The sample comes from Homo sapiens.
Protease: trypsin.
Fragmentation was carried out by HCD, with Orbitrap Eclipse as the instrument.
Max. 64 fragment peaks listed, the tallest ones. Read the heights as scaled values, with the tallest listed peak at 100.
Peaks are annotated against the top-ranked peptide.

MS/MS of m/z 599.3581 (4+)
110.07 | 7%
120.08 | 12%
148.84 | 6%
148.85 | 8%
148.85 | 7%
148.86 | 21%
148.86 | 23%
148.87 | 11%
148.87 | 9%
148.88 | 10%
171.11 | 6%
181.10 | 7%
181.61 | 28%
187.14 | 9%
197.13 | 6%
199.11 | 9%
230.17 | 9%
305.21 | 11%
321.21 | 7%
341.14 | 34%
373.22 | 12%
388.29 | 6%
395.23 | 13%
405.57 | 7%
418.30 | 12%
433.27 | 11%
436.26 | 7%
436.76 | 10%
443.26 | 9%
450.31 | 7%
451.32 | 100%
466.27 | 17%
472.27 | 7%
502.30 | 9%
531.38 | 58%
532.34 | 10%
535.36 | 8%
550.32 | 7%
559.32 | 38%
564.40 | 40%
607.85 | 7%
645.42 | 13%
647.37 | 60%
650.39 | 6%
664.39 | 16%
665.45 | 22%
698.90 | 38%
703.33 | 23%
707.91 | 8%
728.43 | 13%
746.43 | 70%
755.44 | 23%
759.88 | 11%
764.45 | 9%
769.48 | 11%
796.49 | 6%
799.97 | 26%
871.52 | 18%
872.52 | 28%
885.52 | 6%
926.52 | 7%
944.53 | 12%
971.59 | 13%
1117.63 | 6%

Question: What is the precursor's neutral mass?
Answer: 2393.403 Da [(m/z − 1.00728) × 4].

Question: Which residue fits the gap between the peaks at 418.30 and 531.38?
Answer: With a residue mass of 113.08, leucine or isoleucine (L/I) matches the gap of 113.08.

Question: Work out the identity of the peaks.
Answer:
| m/z | ion |
|---|---|
| 451.32 | y1 +K(tmtpro) |
| 564.40 | y2 +L |
| 665.45 | y3 +T |
| 796.49 | y4 +M |
| 418.30 | b1 +(tmtpro)-L |
| 531.38 | b2 +L |
| 769.48 | b4 +HT |
| 502.30 | b6²⁺ +PH |
| 1117.63 | b7 +N |
| 559.32 | b7²⁺ |
| 373.22 | b7³⁺ |
| 607.85 | b8²⁺ +P |
| 405.57 | b8³⁺ |
| 664.39 | b9²⁺ +I |
| 443.26 | b9³⁺ |
| 707.91 | b10²⁺ +S |
| 472.27 | b10³⁺ |
| 764.45 | b11²⁺ +L |
| 799.97 | b12²⁺ +A |
| 550.32 | b7-H2O²⁺ |
| 698.90 | b10-H2O²⁺ |
| 755.44 | b11-H2O²⁺ |
| 171.11 | int TP-CO |
| 181.10 | int TP-H2O |
| 199.11 | int TP |
| 110.07 | immonium H |
| 305.21 | cleaved tag |

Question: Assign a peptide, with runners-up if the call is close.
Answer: (tmtpro)-LLHTPHNPISLAMTLK(tmtpro)
Conf.: 99%

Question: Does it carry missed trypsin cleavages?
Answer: None were missed.

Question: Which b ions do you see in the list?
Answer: b1, b2, b4, b6, b7, b8, b9, b10, b11 and b12.